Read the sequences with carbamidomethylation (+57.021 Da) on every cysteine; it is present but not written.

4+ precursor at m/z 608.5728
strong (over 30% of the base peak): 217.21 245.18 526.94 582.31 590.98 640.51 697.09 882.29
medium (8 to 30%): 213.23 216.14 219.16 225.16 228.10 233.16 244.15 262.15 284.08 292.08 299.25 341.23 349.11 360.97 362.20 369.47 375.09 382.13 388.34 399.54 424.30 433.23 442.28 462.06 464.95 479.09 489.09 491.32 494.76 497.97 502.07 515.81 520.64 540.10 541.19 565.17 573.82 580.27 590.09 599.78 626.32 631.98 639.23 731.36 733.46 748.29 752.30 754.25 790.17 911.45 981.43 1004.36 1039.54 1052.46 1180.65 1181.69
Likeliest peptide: SKWQFAYQLVQAVQQHNLSR, probability 99%
Formula: C110H167N33O30
Calculated monoisotopic mass: 2430.2557 Da
Precursor mass error: +2.6 ppm
Matched intensity: 42%
Precursor neutral mass: 2430.262 Da
Marked peaks: 216.14 (b2), 244.15 (y2-H2O), 245.18 (y4++ or y2-NH3), 262.15 (y2), 375.09 (y3), 489.09 (y4), 491.32 (y8++), 526.94 (y9++), 590.98 (y10++), 626.32 (y5), 640.51 (y11++), 697.09 (y12++), 731.36 (b6-NH3), 748.29 (b6), 754.25 (y6), 882.29 (y7), 911.45 (b7), 981.43 (y8), 1039.54 (b8), 1052.46 (y9), 1180.65 (y10), 1181.69 (y10 13C)

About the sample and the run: Organism(s): Bacillus subtilis subsp. subtilis NCIB 3610 = ATCC 6051 = DSM 10. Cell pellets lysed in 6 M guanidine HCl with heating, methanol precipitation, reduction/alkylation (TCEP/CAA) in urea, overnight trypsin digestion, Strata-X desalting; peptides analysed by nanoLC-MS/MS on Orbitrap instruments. Enzymatic digestion was performed using trypsin. Ions fragmented via HCD. The fragment scans are low resolution (about ±0.5 m/z).